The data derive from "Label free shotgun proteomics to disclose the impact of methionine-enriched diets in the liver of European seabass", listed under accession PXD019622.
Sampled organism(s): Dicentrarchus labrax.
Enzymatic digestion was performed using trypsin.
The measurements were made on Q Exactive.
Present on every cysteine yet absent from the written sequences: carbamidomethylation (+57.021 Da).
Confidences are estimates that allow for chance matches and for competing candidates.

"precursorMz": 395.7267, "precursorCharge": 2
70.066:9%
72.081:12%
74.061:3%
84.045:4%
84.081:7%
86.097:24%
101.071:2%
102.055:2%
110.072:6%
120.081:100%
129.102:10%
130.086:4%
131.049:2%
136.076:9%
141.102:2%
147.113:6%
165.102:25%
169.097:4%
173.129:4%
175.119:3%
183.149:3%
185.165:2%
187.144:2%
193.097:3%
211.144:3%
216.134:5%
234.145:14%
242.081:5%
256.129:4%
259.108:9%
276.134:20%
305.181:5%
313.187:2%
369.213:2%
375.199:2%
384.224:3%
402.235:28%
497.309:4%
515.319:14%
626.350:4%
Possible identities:
#1 FQLPASK: 99%
Modifications: none | Molecular formula: C37H59N9O10 | Calculated monoisotopic mass: 789.4385 Da | Error: +0.5 ppm | Explained intensity: 78% | Protein match: Vitellogenin domain-containing protein (mttp, A0A8C4DHA7) | Residues: 606-612 | Residues the ladder does not order: F1-Q2
Fragment ions:
mz,ion
120.081,immonium F
402.235,y4
86.097,immonium L/I
276.134,b2
234.145,y2
515.319,y5
129.102,y1-H2O
70.066,immonium P
259.108,b2-NH3
84.081,immonium K-NH3
147.113,y1
216.134,y2-H2O
305.181,y3
497.309,y5-H2O
256.129,int. PAS
84.045,immonium Q-NH3
169.097,int. PA
130.086,y1-NH3
626.350,y6-NH3
211.144,int. LP
183.149,int. LP-CO
384.224,y4-H2O
101.071,immonium Q
313.187,y6-H2O++
141.102,int. PA-CO
369.213,int. LPAS